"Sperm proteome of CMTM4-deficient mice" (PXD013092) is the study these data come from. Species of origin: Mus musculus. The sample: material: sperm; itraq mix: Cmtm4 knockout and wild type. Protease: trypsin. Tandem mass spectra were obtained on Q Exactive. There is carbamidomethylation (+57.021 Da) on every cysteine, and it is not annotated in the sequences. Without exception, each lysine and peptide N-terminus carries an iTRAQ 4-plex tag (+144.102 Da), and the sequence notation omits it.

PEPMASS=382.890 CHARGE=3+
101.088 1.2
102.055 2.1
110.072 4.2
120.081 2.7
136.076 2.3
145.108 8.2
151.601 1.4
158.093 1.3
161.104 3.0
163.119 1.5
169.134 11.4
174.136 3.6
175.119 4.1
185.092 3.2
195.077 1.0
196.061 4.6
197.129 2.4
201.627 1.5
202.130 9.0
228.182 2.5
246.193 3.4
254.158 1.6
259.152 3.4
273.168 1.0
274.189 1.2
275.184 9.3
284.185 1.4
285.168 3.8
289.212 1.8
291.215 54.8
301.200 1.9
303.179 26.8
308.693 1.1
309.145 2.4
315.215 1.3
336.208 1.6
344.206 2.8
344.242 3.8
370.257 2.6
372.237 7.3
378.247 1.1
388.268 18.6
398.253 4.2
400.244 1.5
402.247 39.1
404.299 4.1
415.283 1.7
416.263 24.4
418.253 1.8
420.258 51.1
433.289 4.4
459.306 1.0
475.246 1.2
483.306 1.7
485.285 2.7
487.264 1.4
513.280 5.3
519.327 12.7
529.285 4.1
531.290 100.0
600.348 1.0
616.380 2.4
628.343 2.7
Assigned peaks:
102.06	imm E
145.11	whole tag
169.13	internal PV-CO
174.14	a1
197.13	internal PV
201.63	y2-H2O++
202.13	b1
274.19	y1-NH3
275.18	a2
285.17	b2-H2O
291.22	y1
303.18	b2
308.69	y4++
388.27	a3
398.25	b3-H2O
402.25	y2-H2O
416.26	b3
420.26	y2
513.28	b4-H2O
519.33	y3
531.29	b4
600.35	a5
616.38	y4
628.34	b5
Candidate peptides:
  GTLDPVEK (high)
Modifications: only the fixed ones
Formula: C45[13C]6H87N11[15N]2O16
Theoretical neutral mass: 1145.6536 Da
Bond coverage: 7 of 7
Protein match: Heat shock cognate 71 kDa protein (Hspa8, P63017)
Neutral mass: 1145.648 Da